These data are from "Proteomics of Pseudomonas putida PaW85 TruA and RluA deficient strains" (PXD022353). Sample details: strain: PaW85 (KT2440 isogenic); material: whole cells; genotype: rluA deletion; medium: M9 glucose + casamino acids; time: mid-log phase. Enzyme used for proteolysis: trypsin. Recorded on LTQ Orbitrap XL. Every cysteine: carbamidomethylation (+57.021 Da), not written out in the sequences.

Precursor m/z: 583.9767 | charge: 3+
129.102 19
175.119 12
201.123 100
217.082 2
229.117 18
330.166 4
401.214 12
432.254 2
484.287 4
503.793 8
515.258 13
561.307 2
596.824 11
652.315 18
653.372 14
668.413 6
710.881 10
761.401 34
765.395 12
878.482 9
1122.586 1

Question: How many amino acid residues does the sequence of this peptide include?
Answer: 15 residues in total.

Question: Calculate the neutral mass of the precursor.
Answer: Evaluating 3 × (m/z − 1.00728) gives 1748.908 Da.

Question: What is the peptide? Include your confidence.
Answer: DITDLADKLLHNPER - 99%

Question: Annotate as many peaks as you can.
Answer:
ion	m/z
y1	175.119
y3	401.214
y4	515.258
y5	652.315
y6	765.395
y7	878.482
y8^2	503.793
y9^2	561.307
y10^2	596.824
y11^2	653.372
y12^2	710.881
y13^2	761.401
b2	229.117
b3	330.166
a2	201.123
internal TD	217.082